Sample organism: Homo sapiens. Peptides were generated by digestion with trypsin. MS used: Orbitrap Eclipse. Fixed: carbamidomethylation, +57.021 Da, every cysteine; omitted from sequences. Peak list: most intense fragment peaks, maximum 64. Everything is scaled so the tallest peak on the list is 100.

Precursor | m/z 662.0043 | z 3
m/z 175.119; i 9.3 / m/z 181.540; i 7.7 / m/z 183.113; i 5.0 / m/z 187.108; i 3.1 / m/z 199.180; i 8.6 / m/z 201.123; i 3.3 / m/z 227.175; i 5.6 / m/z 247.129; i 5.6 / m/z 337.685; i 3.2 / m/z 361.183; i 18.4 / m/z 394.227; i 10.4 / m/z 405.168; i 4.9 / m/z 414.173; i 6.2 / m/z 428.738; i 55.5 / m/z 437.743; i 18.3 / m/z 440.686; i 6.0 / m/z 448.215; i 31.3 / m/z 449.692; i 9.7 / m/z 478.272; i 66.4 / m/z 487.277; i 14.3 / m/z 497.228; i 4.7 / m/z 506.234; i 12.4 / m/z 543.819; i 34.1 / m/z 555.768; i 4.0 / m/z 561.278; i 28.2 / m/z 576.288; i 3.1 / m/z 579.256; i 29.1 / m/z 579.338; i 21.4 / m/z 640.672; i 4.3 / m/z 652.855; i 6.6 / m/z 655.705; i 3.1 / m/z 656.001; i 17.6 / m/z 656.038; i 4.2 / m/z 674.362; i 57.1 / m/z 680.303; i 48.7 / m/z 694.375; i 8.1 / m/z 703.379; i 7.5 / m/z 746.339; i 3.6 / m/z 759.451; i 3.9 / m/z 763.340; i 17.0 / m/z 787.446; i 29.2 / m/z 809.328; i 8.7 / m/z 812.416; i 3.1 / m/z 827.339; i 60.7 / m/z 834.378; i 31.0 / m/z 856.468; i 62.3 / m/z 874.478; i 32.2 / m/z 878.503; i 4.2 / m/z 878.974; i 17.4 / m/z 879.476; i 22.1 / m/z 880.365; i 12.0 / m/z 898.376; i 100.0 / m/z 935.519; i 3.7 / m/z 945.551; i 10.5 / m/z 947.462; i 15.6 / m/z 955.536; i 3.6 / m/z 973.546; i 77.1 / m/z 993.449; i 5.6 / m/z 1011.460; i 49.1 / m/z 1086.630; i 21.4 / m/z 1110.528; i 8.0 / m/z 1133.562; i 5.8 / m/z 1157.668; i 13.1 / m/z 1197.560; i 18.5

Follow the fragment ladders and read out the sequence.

The precursor at m/z 662.0043, charge 3+, has a neutral mass of 1982.991 Da.

y series, reading in from the C-terminus, initial value water plus a proton (19.018):
y1 175.119: +156.101 = R
y(n) 361.183: +186.064 = perhaps W, or A + D, or E + G (order unknown)
y(n) 448.215: +87.032 = S
y(n) 579.256: +131.041 = M
y(n) 680.303: +101.047 = T
y(n) 827.339: +147.036 = M(+15.99)
y(n) 898.376: +71.037 = A
y(n) 1011.460: +113.084 = L/I
y(n) 1110.528: +99.068 = V
y(n) 1197.560: +87.032 = S
MH+ exceeds the last y ion by 786.44, corresponding to an unresolved gap

Here is the b series, read from the N-terminus and starting from a proton (1.007):
b(n) 561.278: +560.271 = an unresolved gap
b(n) 674.362: +113.084 = L/I
b(n) 787.446: +113.084 = L/I
b(n) 874.478: +87.032 = S
b(n) 973.546: +99.068 = V
b(n) 1086.630: +113.084 = L/I
b(n) 1157.668: +71.038 = A

Sequence with mass gaps: <560.271>LLSVLAM[Oxidation]TMS<186.064>R. L stands for leucine or isoleucine, which have the same mass.

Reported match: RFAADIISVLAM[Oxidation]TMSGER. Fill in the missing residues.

560.271 Da is RFAAD, whose residues add up to 560.271.
186.064 Da is GE, whose residues add up to 186.064.
Total: 1982.992 Da calculated, 1982.991 Da from the precursor.

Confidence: confident, 99%
Annotation: 175.12: y_1, 183.11: internal IS-H2O, 187.11: internal SV, 199.18: internal II-CO, 201.12: internal IS, 227.18: internal II, 337.69: b_6(2+), 361.18: y_3, 394.23: b_7(2+), 405.17: y_7-H2O(2+), 414.17: y_7(2+), 428.74: b_8-H2O(2+), 437.74: b_8(2+), 440.69: y_8-H2O(2+), 448.22: y_4, 449.69: y_8(2+), 478.27: b_9-H2O(2+), 487.28: b_9(2+), 497.23: y_9-H2O(2+), 506.23: y_9(2+), 543.82: b_10(2+), 555.77: y_10(2+), 561.28: b_5, 579.26: y_5, 579.34: b_11(2+), 640.67: precursor-CH4SO(3+), 652.86: b_12(2+), 656.00: precursor-H2O(3+), 674.36: b_6, 680.30: y_6, 694.38: b_13-H2O(2+), 703.38: b_13(2+), 759.45: a_7, 763.34: y_7-CH4SO, 787.45: b_7, 809.33: y_7-H2O, 812.42: b_15(2+), 827.34: y_7, 834.38: y_8-CH4SO, 856.47: b_8-H2O, 874.48: b_8, 880.37: y_8-H2O, 898.38: y_8, 945.55: a_9, 947.46: y_9-CH4SO, 955.54: b_9-H2O, 973.55: b_9, 993.45: y_9-H2O, 1011.46: y_9, 1086.63: b_10, 1110.53: y_10, 1133.56: y_11-CH4SO, 1157.67: b_11, 1197.56: y_11